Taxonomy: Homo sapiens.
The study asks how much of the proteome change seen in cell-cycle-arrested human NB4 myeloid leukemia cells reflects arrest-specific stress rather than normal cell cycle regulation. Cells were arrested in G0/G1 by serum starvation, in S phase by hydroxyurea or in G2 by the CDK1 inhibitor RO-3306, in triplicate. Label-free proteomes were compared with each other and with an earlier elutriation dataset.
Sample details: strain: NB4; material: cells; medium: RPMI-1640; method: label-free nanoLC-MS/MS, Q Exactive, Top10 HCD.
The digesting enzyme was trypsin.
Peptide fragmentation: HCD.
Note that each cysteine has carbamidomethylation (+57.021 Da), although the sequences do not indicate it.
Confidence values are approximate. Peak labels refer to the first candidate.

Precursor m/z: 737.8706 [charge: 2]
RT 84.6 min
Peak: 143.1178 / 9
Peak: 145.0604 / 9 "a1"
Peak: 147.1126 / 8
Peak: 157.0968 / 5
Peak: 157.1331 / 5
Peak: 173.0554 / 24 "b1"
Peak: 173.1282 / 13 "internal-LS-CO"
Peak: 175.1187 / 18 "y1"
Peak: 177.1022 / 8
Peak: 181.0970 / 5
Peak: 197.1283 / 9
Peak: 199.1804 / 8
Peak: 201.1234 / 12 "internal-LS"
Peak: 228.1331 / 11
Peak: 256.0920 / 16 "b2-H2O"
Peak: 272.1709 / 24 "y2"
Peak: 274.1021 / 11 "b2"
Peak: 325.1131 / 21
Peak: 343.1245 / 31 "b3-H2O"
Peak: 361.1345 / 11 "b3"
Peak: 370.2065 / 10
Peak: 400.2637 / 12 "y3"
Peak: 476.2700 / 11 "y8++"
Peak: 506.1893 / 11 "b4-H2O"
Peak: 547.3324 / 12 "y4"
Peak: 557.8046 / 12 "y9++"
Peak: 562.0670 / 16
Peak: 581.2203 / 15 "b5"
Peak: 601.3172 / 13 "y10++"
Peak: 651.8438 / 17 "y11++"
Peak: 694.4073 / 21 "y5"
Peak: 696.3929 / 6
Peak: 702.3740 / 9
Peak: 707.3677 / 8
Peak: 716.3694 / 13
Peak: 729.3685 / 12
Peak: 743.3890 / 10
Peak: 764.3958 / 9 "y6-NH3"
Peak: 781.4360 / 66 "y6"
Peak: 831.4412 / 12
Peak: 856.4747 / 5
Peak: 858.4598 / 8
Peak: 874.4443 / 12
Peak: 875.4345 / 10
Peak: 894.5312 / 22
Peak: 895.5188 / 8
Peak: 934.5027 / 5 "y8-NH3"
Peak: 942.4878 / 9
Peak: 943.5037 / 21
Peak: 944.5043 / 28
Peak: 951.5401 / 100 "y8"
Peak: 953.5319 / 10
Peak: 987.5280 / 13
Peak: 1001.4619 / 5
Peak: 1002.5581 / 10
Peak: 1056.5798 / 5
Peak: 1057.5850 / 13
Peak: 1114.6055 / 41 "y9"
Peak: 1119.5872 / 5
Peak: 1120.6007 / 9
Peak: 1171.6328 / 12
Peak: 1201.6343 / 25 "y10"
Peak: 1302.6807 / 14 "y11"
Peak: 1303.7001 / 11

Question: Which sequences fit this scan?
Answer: (carb)-ETSYGLSFFKPR (prob. 0.99)

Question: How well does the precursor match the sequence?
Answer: A theoretical m/z of 737.8699 puts the error at +1.0 ppm.

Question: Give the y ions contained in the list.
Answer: y1, y2, y3, y4, y5, y6, y8, y9, y10 and y11.